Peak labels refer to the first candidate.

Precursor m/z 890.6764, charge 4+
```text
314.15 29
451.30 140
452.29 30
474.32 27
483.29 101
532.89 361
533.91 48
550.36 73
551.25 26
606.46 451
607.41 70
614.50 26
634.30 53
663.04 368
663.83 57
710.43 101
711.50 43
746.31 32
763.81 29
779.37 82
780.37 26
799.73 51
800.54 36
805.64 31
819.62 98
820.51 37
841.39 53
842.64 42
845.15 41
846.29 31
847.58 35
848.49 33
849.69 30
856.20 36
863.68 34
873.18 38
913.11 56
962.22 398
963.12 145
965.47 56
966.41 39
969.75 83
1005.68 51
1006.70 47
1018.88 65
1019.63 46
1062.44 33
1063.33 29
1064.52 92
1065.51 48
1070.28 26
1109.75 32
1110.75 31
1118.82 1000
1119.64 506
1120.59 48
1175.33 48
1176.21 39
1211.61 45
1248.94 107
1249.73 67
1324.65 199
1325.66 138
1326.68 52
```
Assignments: y1 = 451.30; y1 13C = 452.29; b6++ = 483.29; b7++ = 532.89; y2 = 550.36; y2 13C = 551.25; b8++ = 606.46; b9++ = 663.04; y3 = 710.43; y3 13C = 711.50; b5 = 779.37; b5 13C = 780.37; b12++ = 819.62; y4 = 841.39; y13++ = 962.22; b6 = 965.47; b6 13C = 966.41; y14++ = 1005.68; b7 = 1064.52; b7 13C = 1065.51; y16++ = 1118.82; b8 = 1211.61; y18++ = 1248.94; b9 = 1324.65; b9 13C = 1325.66
Match: (+304.21)-AC(+57.02)GADWVFLPESPPEEGWEEQMC(+57.02)VK(+304.21), probability 99%
PTMs: a TMTpro tag on the N-terminus, carbamidomethylation on C2, carbamidomethylation on C23 and a TMTpro tag on K25
Chemical formula: C146[13C]14H237N33[15N]4O48S3
Calculated mass: 3558.6755 Da
Intensity explained: 65%
Species: Homo sapiens
Residues whose order the peaks leave open: A1-D5, P10-E11, P13-Q21

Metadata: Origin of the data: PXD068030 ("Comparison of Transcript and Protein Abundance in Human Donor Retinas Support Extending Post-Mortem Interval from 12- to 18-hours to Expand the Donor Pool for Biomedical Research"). The sample was sourced from Homo sapiens. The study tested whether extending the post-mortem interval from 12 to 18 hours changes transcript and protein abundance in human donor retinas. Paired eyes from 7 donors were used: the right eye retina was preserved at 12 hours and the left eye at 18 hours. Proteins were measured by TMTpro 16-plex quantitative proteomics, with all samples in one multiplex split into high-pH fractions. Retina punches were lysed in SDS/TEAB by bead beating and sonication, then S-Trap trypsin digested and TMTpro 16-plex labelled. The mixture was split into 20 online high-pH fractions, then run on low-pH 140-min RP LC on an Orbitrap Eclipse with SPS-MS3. Sample details: material: retina (macular punch inferior to fovea); mixed in multiplex: post-mortem interval 12 h and 18 h, 7 donors; fraction: high pH fraction 24% acetonitrile. Digestion was done with trypsin. MS2 spectra: CID, acquired on Orbitrap Eclipse. MS2 resolution: low (0.5 m/z tolerance).